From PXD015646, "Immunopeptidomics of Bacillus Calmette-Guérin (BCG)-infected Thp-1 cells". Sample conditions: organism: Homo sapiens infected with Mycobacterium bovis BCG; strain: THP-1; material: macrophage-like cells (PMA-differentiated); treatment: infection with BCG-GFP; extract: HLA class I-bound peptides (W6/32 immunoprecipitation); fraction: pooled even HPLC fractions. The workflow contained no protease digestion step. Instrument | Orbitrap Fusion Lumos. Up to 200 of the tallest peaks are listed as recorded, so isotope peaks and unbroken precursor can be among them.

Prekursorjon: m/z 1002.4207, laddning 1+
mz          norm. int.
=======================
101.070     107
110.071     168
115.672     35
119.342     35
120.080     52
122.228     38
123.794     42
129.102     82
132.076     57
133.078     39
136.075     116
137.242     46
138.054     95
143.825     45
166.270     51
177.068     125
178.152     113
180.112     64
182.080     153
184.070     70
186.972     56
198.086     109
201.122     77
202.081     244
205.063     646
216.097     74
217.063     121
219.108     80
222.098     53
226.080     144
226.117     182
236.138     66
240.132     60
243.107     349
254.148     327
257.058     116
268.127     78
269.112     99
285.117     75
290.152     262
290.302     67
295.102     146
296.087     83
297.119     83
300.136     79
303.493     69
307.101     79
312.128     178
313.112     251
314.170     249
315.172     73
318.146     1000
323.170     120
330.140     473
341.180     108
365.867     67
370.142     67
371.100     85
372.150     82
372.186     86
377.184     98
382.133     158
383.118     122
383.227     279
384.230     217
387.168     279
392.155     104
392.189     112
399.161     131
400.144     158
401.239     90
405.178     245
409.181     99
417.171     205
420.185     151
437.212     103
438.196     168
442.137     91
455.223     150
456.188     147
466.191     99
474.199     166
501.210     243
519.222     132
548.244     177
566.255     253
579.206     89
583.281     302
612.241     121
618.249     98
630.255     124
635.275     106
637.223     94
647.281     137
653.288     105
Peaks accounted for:
* 182.080 = y1 +Y
* 269.112 = y2 +S
* 205.063 = b2 +M(ox)G
* 318.146 = b3 +L
* 405.178 = b4 +S
* 519.222 = b5 +N
* 647.281 = b6 +Q
* 466.191 = y4-H2O
* 254.148 = b3-CH4SO
* 341.180 = b4-CH4SO
* 387.168 = b4-H2O
* 455.223 = b5-CH4SO
* 501.210 = b5-H2O
* 583.281 = b6-CH4SO
* 630.255 = b6-NH3
* 177.068 = a2
* 290.152 = a3
* 377.184 = a4
* 312.128 = int SNQ-H2O
* 330.140 = int SNQ
* 372.186 = int GLSN
* 417.171 = int SNQS
* 101.070 = imm(Q)
* 136.075 = imm(Y)
Candidates, best first:
- M(ox)GLSNQSSY - confident, 99%
PTMs: oxidation on M1 | Theoretical neutral mass: 1001.4124 Da | Precursor error: +1.0 ppm | Share of listed intensity explained: 42% | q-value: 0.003 | Neutral mass: 1001.413 Da | Stretches of unproven order: M1-G2